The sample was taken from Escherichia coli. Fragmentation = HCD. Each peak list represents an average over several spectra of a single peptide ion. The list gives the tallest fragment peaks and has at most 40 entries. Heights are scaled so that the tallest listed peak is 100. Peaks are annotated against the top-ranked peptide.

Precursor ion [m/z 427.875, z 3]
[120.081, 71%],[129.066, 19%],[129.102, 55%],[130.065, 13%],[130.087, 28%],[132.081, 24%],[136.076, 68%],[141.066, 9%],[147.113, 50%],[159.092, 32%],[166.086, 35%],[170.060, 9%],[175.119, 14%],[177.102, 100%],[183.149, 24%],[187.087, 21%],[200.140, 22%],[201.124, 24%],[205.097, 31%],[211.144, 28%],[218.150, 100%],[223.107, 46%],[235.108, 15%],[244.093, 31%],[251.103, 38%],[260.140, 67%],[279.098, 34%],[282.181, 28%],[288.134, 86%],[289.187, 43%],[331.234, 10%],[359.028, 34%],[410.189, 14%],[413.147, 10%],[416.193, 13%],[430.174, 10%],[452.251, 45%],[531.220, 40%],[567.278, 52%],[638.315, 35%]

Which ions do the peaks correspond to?
ion	m/z
y1 +K	147.113
y2 +A	218.150
y3 +A	289.187
y4 +Y	452.251
y5 +D	567.278
y6 +A	638.315
b2 +TW	288.134
b3 +Q	416.193
b4 +D	531.220
y1-H2O	129.102
y1-NH3	130.087
y2-H2O	200.140
y2-NH3	201.124
a2	260.140
internal-YA	235.108
internal-QD	244.093
internal-DY-CO	251.103
internal-DY	279.098
internal-WQD	430.174
imm. Y	136.076
imm. W	159.092

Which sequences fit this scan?
TWQDLADYAAK
Certainty: 99%
Runners-up: -

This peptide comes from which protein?
sn-glycerol-3-phosphate-binding periplasmic protein UgpB (ugpB, P0AG80), residues 168 to 178.

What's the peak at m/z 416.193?
m/z 416.193 is due to b3, that is, the first 3 residues (TWQ), charge 1+.